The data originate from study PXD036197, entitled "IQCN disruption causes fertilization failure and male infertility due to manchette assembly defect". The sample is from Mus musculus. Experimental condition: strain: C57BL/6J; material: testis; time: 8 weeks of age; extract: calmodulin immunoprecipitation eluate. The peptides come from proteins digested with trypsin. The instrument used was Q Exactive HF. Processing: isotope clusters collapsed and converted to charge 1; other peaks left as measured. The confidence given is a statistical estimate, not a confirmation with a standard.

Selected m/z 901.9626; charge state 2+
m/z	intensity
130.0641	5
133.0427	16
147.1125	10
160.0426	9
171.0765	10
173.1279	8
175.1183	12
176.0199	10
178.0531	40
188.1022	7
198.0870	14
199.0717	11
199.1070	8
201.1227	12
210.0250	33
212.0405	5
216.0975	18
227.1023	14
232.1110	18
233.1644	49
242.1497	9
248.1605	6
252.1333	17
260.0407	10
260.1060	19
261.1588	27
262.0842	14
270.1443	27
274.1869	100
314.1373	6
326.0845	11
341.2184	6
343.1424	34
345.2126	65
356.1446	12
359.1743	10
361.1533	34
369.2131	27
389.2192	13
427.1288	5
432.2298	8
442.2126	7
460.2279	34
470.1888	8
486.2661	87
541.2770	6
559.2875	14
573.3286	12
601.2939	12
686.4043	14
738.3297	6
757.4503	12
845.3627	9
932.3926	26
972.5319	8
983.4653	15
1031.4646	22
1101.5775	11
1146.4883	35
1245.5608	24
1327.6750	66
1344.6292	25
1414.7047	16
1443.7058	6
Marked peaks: y1 at 147.1125; y2 at 248.1605; y3 at 345.2126; y5 at 573.3286; y6 at 686.4043; y7 at 757.4503; y9 at 972.5319; y10 at 1101.5775; y12 at 1327.6750; y13 at 1414.7047; b2 at 261.1588; b3 at 389.2192; a2 at 233.1644; internal PEE at 356.1446; internal PEEN at 470.1888
Matches:
* FLQSPEENTALLDPTK 99%
Explained intensity: 26%; Protein match: Inactive serine/threonine-protein kinase TEX14 (Tex14, Q7M6U3); Protein's organism: Mus musculus; Measured neutral mass: 1801.911 Da; Order taken from the database: F1-L2, P5-E6, N8-T9, L12-D13